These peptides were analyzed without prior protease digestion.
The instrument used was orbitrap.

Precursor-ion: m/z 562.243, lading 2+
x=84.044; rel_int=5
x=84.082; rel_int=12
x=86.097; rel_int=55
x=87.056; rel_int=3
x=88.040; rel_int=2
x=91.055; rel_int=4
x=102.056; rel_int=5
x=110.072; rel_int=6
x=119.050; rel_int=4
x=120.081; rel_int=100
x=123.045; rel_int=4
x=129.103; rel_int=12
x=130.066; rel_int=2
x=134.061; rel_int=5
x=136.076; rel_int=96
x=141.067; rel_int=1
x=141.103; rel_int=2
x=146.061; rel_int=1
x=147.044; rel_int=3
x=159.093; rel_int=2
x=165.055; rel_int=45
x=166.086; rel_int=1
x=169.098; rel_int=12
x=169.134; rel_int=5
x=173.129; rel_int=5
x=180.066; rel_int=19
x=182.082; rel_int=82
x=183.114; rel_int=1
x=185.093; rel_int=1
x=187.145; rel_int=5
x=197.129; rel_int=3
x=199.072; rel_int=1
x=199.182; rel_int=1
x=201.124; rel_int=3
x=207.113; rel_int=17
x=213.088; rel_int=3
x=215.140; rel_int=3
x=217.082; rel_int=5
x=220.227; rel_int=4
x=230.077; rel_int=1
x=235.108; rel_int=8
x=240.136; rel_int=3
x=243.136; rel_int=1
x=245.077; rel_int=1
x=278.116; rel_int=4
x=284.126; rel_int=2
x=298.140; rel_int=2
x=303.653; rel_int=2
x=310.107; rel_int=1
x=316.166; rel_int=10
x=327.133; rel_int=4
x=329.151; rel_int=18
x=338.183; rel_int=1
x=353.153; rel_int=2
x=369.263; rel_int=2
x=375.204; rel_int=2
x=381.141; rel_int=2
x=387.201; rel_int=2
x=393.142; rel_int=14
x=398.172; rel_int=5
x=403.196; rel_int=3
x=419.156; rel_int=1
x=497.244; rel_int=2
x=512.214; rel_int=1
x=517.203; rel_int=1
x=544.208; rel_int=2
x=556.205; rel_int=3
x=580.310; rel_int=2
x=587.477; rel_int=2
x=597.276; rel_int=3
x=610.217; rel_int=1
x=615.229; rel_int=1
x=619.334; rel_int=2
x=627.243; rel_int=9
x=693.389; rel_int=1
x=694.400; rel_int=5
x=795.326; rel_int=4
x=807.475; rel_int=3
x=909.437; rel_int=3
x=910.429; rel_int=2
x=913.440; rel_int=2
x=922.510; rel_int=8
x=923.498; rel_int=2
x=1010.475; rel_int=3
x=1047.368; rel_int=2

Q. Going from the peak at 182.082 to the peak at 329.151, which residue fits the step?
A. That is a gap of 147.069, so it matches phenylalanine (F) (residue mass 147.068).

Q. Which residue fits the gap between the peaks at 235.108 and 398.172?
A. Observed 163.064, residue mass 163.063, matched to tyrosine (Y).

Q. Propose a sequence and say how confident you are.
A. AYYNDPAFY [99%]

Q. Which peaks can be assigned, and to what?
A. [(87.056, "Imm-N"), (88.040, "Imm-D"), (120.081, "Imm-F"), (136.076, "Imm-Y"), (141.103, "int PA-28"), (169.098, "int PA"), (182.082, "y1"), (185.093, "int DP-28"), (207.113, "a2"), (213.088, "int DP"), (230.077, "int ND"), (235.108, "b2"), (278.116, "int YN"), (284.126, "int DPA"), (316.166, "int PAF"), (327.133, "int YY"), (329.151, "y2"), (393.142, "int YND"), (398.172, "b3"), (497.244, "y4"), (512.214, "b4"), (556.205, "int YYND"), (610.217, "b5-17"), (627.243, "b5"), (795.326, "b7")]

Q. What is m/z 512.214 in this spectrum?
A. That's b4 at m/z 512.214, in other words the first 4 residues (AYYN), charge 1+.

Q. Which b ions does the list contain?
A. b2, b3, b4, b5 and b7.

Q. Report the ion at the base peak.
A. The ion Imm-F accounts for m/z 120.081: the immonium ion of phenylalanine.

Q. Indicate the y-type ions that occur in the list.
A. y1, y2 and y4.